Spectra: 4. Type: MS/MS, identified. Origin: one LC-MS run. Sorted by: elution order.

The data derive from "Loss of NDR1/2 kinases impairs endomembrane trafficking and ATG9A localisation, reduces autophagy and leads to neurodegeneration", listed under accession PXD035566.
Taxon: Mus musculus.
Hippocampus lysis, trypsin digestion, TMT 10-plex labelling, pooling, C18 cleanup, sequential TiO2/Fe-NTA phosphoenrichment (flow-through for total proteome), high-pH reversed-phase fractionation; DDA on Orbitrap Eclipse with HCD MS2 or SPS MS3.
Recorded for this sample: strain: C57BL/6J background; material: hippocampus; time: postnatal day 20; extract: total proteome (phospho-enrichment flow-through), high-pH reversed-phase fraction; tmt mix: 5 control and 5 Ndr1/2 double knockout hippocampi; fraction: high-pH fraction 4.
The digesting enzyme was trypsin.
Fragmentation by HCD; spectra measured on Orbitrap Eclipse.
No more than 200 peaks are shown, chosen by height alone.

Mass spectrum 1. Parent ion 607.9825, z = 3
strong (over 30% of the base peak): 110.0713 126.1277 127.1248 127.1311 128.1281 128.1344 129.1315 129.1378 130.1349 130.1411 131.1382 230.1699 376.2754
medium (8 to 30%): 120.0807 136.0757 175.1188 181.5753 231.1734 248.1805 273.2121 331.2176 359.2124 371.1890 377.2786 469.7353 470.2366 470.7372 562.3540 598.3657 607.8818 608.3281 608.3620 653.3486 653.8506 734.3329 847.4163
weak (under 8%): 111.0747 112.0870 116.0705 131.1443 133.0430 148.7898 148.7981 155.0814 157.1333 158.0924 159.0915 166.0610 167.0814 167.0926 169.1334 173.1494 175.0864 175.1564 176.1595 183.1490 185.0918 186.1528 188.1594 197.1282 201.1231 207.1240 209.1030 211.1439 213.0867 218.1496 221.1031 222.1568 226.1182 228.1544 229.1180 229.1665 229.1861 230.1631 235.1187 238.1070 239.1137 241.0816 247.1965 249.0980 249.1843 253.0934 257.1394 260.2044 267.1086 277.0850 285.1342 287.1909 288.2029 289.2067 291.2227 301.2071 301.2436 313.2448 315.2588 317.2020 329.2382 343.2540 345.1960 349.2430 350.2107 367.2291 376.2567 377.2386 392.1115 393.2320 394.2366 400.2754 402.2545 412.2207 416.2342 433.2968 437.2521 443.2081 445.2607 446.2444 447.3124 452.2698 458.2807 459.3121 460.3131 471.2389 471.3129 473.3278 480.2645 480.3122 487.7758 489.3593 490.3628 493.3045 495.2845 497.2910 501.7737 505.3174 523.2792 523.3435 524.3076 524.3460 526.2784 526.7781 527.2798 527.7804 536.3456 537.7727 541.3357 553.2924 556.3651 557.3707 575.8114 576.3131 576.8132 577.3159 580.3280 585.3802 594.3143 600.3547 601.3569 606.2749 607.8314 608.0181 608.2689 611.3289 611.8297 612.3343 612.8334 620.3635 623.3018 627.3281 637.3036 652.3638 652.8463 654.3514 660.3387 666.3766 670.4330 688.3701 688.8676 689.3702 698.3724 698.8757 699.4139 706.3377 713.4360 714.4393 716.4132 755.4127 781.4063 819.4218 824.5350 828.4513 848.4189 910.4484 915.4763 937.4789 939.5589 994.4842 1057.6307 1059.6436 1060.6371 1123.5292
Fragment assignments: 376.2754 y1 +K(tmt) | 562.3540 y2 +W | 699.4139 y3 +H | 350.2107 y3 2+ | 828.4513 y4 +E | 317.2020 b1 +(tmt)-S | 446.2444 b2 +E | 606.2749 b3 +C(cam) | 734.3329 b4 +Q | 847.4163 b5 +L | 994.4842 b6 +F | 1123.5292 b7 +E | 706.3377 a4 | 819.4218 a5 | 110.0713 H immonium | 120.0807 F immonium | 133.0430 C(cam) immonium | 159.0915 W immonium | 230.1699 intact tag | 126.1277 reporter ion | 127.1248 reporter ion | 127.1311 reporter ion | 128.1281 reporter ion | 128.1344 reporter ion | 129.1315 reporter ion | 129.1378 reporter ion | 130.1349 reporter ion | 130.1411 reporter ion | 131.1382 reporter ion | 131.1443 reporter ion | 111.0747 H immonium M+1 | 231.1734 intact tag M+1 | 377.2786 y1 M+1 | 848.4189 b5 M+1
Suggested sequence: (tmt)-SEC(cam)QLFEHWK(tmt) [almost certain]
Mods: a TMT 6/10/11-plex tag on the N-terminus, carbamidomethylation on C3 and a TMT 6/10/11-plex tag on K10
Theoretical neutral mass: 1820.9285 Da
Bond coverage: 9 of 9
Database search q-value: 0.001

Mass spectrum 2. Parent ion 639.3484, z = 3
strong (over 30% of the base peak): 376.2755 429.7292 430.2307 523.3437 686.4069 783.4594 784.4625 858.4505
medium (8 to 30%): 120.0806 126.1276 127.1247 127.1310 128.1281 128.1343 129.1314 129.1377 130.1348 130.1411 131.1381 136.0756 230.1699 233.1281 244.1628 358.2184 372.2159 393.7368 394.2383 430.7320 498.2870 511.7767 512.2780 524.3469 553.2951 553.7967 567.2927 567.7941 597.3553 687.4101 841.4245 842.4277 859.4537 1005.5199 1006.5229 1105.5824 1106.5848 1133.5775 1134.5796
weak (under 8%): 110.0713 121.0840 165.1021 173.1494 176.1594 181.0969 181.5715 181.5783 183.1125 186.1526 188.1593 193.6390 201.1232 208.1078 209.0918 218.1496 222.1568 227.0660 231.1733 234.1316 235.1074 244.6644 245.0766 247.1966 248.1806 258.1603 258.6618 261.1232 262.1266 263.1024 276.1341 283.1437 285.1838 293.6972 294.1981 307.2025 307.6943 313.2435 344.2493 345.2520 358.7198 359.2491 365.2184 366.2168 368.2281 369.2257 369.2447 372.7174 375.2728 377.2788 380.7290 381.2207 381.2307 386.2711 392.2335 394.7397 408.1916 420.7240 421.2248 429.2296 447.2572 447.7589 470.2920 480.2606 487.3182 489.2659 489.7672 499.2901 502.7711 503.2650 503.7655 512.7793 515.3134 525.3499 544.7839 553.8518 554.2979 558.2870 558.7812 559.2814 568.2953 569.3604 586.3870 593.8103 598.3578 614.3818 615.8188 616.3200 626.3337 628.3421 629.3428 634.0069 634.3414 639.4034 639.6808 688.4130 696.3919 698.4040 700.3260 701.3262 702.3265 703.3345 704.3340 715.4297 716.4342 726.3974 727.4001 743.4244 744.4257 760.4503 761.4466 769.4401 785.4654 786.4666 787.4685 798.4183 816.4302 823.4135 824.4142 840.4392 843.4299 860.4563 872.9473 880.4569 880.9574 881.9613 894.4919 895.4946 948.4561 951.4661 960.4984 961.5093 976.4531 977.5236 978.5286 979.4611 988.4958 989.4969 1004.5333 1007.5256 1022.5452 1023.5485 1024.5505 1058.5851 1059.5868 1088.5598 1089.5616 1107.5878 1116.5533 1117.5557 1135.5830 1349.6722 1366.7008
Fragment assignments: 376.2755 y1 +K(tmt) | 523.3437 y2 +F | 686.4069 y3 +Y | 783.4594 y4 +P | 392.2335 y4 2+ | 1058.5851 y6 +FQ | 386.2711 b1 +(tmt)-R | 193.6390 b1 2+ | 515.3134 b2 +E | 258.1603 b2 2+ | 614.3818 b3 +V | 307.6943 b3 2+ | 743.4244 b4 +E | 372.2159 b4 2+ | 858.4505 b5 +D | 429.7292 b5 2+ | 1005.5199 b6 +F | 503.2650 b6 2+ | 1133.5775 b7 +Q | 567.2927 b7 2+ | 615.8188 b8 2+ +P | 359.2491 y1-NH3 | 894.4919 y5-NH3 | 498.2870 b2-NH3 | 597.3553 b3-NH3 | 726.3974 b4-NH3 | 840.4392 b5-H2O | 841.4245 b5-NH3 | 420.7240 b5-H2O 2+ | 988.4958 b6-NH3 | 1116.5533 b7-NH3 | 558.2870 b7-H2O 2+ | 558.7812 b7-NH3 2+ | 487.3182 a2 | 586.3870 a3 | 715.4297 a4 | 977.5236 a6 | 1105.5824 a7 | 227.0660 internal ED-H2O | 233.1281 internal PY-CO | 235.1074 internal DF-CO | 245.0766 internal ED | 261.1232 internal PY | 263.1024 internal DF | 276.1341 internal FQ | 408.1916 internal PYF | 120.0806 F immonium | 136.0756 Y immonium | 230.1699 intact tag | 126.1276 reporter ion | 127.1247 reporter ion | 127.1310 reporter ion | 128.1281 reporter ion | 128.1343 reporter ion | 129.1314 reporter ion | 129.1377 reporter ion | 130.1348 reporter ion | 130.1411 reporter ion | 131.1381 reporter ion | 121.0840 F immonium M+1 | 231.1733 intact tag M+1 | 234.1316 internal PY-CO M+1 | 258.6618 b2 2+ M+1 | 262.1266 internal PY M+1 | 372.7174 b4 2+ M+1 | 377.2788 y1 M+1 | 421.2248 b5-H2O 2+ M+1 | 430.2307 b5 2+ M+1 | 430.7320 b5 2+ M+2 | 499.2901 b2-NH3 M+1 | 503.7655 b6 2+ M+1 | 524.3469 y2 M+1 | 525.3499 y2 M+2 | 559.2814 b7-NH3 2+ M+1 | 567.7941 b7 2+ M+1 | 568.2953 b7 2+ M+2 | 598.3578 b3-NH3 M+1 | 616.3200 b8 2+ M+1 | 687.4101 y3 M+1 | 688.4130 y3 M+2 | 716.4342 a4 M+1 | 727.4001 b4-NH3 M+1 | 744.4257 b4 M+1 | 784.4625 y4 M+1 | 785.4654 y4 M+2 | 842.4277 b5-NH3 M+1 | 843.4299 b5-NH3 M+2 | 859.4537 b5 M+1 | 860.4563 b5 M+2 | 895.4946 y5-NH3 M+1 | 978.5286 a6 M+1 | 989.4969 b6-NH3 M+1 | 1006.5229 b6 M+1 | 1007.5256 b6 M+2 | 1059.5868 y6 M+1 | 1106.5848 a7 M+1 | 1107.5878 a7 M+2 | 1117.5557 b7-NH3 M+1 | 1134.5796 b7 M+1 | 1135.5830 b7 M+2
Suggested sequence: (tmt)-REVEDFQPYFK(tmt) [almost certain]
Mods: a TMT 6/10/11-plex tag on the N-terminus and a TMT 6/10/11-plex tag on K11
Theoretical neutral mass: 1915.0245 Da
Bond coverage: 10 of 10
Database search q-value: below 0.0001

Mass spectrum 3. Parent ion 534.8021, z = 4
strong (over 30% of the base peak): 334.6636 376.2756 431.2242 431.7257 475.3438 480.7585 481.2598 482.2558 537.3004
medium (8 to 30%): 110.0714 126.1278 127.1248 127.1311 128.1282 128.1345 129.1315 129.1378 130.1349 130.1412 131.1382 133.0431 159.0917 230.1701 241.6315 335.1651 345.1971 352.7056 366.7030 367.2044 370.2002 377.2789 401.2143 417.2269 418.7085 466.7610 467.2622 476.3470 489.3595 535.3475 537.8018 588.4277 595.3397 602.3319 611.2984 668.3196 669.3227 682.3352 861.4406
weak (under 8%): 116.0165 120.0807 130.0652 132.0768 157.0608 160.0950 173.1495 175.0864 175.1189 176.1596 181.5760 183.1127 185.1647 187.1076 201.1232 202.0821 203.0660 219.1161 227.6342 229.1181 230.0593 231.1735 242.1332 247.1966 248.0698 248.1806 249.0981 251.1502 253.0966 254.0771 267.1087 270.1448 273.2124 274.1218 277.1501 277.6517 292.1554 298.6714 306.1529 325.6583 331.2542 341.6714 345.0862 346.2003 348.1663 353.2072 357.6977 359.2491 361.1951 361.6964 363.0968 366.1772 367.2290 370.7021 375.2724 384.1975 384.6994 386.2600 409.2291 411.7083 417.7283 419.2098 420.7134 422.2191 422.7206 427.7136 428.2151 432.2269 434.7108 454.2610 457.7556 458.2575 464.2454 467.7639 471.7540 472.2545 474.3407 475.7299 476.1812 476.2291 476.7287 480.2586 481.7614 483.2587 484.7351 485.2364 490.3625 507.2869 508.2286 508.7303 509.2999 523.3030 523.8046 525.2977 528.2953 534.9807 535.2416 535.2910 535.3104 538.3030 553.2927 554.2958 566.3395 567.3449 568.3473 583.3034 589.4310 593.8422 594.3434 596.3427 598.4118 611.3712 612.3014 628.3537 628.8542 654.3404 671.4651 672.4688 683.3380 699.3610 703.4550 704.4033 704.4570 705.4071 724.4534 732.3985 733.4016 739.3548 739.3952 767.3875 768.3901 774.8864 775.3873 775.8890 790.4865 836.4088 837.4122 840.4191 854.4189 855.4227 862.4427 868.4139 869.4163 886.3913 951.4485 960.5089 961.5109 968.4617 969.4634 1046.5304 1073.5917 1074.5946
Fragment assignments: 376.2756 y1 +K(tmt) | 475.3438 y2 +V | 588.4277 y3 +L | 703.4550 y4 +D | 790.4865 y5 +S | 345.1971 b1 +(tmt)-D | 482.2558 b2 +H | 241.6315 b2 2+ | 595.3397 b3 +L | 732.3985 b4 +H | 366.7030 b4 2+ | 861.4406 b5 +E | 431.2242 b5 2+ | 960.5089 b6 +V | 480.7585 b6 2+ | 1073.5917 b7 +L | 537.3004 b7 2+ | 593.8422 b8 2+ +L | 774.8864 b11 2+ +C(cam)SD | 359.2491 y1-NH3 | 466.7610 y6-H2O 2+ | 523.3030 y7-H2O 2+ | 464.2454 b2-H2O | 357.6977 b4-H2O 2+ | 422.2191 b5-H2O 2+ | 471.7540 b6-H2O 2+ | 528.2953 b7-H2O 2+ | 454.2610 a2 | 567.3449 a3 | 704.4033 a4 | 201.1232 internal EV-CO | 203.0660 internal SD | 229.1181 internal EV | 230.0593 internal C(cam)S-H2O | 248.0698 internal C(cam)S | 249.0981 internal HE-H2O | 251.1502 internal HL | 267.1087 internal HE | 274.1218 internal LC(cam) | 345.0862 internal C(cam)SD-H2O | 348.1663 internal HEV-H2O | 363.0968 internal C(cam)SD | 366.1772 internal HEV | 476.1812 internal LC(cam)SD | 110.0714 H immonium | 133.0431 C(cam) immonium | 230.1701 intact tag | 126.1278 reporter ion | 127.1248 reporter ion | 127.1311 reporter ion | 128.1282 reporter ion | 128.1345 reporter ion | 129.1315 reporter ion | 129.1378 reporter ion | 130.1349 reporter ion | 130.1412 reporter ion | 131.1382 reporter ion | 231.1735 intact tag M+1 | 242.1332 b2 2+ M+1 | 346.2003 b1 M+1 | 367.2044 b4 2+ M+1 | 377.2789 y1 M+1 | 422.7206 b5-H2O 2+ M+1 | 431.7257 b5 2+ M+1 | 432.2269 b5 2+ M+2 | 467.2622 y6-H2O 2+ M+1 | 467.7639 y6-H2O 2+ M+2 | 472.2545 b6-H2O 2+ M+1 | 481.2598 b6 2+ M+1 | 481.7614 b6 2+ M+2 | 483.2587 b2 M+1 | 523.8046 y7-H2O 2+ M+1 | 537.8018 b7 2+ M+1 | 538.3030 b7 2+ M+2 | 568.3473 a3 M+1 | 589.4310 y3 M+1 | 594.3434 b8 2+ M+1 | 596.3427 b3 M+1 | 704.4570 y4 M+1 | 705.4071 a4 M+1 | 733.4016 b4 M+1 | 775.3873 b11 2+ M+1 | 775.8890 b11 2+ M+2 | 862.4427 b5 M+1 | 961.5109 b6 M+1 | 1074.5946 b7 M+1
Suggested sequence: (tmt)-DHLHEVLLC(cam)SDLVK(tmt) [almost certain]
Mods: a TMT 6/10/11-plex tag on the N-terminus, carbamidomethylation on C9 and a TMT 6/10/11-plex tag on K14
Theoretical neutral mass: 2135.1815 Da
Bond coverage: 13 of 13
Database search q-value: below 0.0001

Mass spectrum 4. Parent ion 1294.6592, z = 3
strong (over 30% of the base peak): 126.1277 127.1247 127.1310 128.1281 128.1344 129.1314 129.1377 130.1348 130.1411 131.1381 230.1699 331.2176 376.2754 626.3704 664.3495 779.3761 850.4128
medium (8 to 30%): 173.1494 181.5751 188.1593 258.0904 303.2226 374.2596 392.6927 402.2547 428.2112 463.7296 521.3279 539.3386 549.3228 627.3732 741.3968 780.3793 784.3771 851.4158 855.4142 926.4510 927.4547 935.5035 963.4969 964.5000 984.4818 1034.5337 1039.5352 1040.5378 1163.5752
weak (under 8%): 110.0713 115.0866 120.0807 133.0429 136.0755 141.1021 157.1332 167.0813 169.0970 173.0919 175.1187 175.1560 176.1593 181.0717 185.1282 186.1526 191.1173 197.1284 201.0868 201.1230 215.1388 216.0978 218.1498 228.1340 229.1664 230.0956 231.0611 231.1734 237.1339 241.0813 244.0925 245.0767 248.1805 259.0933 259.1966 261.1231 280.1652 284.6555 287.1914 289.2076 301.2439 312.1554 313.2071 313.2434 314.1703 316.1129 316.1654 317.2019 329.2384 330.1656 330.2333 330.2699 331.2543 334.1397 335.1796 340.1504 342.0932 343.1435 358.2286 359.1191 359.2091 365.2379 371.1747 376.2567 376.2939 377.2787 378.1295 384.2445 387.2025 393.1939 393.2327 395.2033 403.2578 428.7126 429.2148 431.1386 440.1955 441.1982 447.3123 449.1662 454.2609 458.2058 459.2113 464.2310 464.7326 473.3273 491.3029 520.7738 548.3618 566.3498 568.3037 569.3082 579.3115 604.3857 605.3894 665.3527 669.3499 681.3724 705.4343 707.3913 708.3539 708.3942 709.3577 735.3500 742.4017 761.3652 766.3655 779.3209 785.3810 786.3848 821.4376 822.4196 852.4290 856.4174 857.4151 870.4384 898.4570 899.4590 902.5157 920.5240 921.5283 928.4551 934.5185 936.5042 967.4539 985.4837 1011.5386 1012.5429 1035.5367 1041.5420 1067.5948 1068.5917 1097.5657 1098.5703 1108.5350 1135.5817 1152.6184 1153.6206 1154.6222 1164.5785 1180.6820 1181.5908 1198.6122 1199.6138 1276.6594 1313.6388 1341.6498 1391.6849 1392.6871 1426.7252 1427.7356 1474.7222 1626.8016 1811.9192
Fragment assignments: 376.2754 y1 +K(tmt) | 491.3029 y2 +D | 604.3857 y3 +L | 705.4343 y4 +T | 920.5240 y6 +SQ | 1067.5948 y7 +F | 1180.6820 y8 +L | 317.2019 b1 +(tmt)-S | 454.2609 b2 +H | 568.3037 b3 +N | 284.6555 b3 2+ | 669.3499 b4 +T | 335.1796 b4 2+ | 784.3771 b5 +D | 392.6927 b5 2+ | 855.4142 b6 +A | 428.2112 b6 2+ | 926.4510 b7 +A | 463.7296 b7 2+ | 1039.5352 b8 +L | 1152.6184 b9 +L | 902.5157 y6-H2O | 766.3655 b5-H2O | 1391.6849 b11-H2O | 289.2076 a1 | 898.4570 a7 | 1011.5386 a8 | 312.1554 internal TLD-H2O | 314.1703 internal EAL | 316.1129 internal DEA | 316.1654 internal PAF | 330.1656 internal TLD | 371.1747 internal LPC(cam) | 387.2025 internal PAFA | 431.1386 internal DDEA | 458.2058 internal PC(cam)IS | 110.0713 H immonium | 120.0807 F immonium | 133.0429 C(cam) immonium | 136.0755 Y immonium | 230.1699 intact tag | 126.1277 reporter ion | 127.1247 reporter ion | 127.1310 reporter ion | 128.1281 reporter ion | 128.1344 reporter ion | 129.1314 reporter ion | 129.1377 reporter ion | 130.1348 reporter ion | 130.1411 reporter ion | 131.1381 reporter ion | 231.1734 intact tag M+1 | 377.2787 y1 M+1 | 393.1939 b5 2+ M+1 | 428.7126 b6 2+ M+1 | 429.2148 b6 2+ M+2 | 464.2310 b7 2+ M+1 | 464.7326 b7 2+ M+2 | 569.3082 b3 M+1 | 605.3894 y3 M+1 | 785.3810 b5 M+1 | 786.3848 b5 M+2 | 856.4174 b6 M+1 | 857.4151 b6 M+2 | 899.4590 a7 M+1 | 921.5283 y6 M+1 | 927.4547 b7 M+1 | 928.4551 b7 M+2 | 1012.5429 a8 M+1 | 1040.5378 b8 M+1 | 1041.5420 b8 M+2 | 1068.5917 y7 M+1 | 1153.6206 b9 M+1 | 1154.6222 b9 M+2 | 1392.6871 b11-H2O M+1
Suggested sequence: (tmt)-SHNTDAALLPC(cam)ISYPAFALDDEALFSQTLDK(tmt) [almost certain]
Mods: a TMT 6/10/11-plex tag on the N-terminus, carbamidomethylation on C11 and a TMT 6/10/11-plex tag on K31
Theoretical neutral mass: 3880.9599 Da
Bond coverage: 16 of 30
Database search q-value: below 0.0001
Likely also present: (tmt)-TAFDDAIAELDTLNEDSYK(tmt) (2+), giving 402.2547 b2 | 539.3386 y2 | 549.3228 b3 | 626.3704 y3 | 664.3495 b4 | 741.3968 y4 | 779.3761 b5 | 850.4128 b6 | 870.4384 y5 | 963.4969 b7 | 984.4818 y6 | 1034.5337 b8 | 1097.5657 y7 | 1163.5752 b9 | 1198.6122 y8 | 1276.6594 b10 | 1313.6388 y9 | 1426.7252 y10 | 1626.8016 y12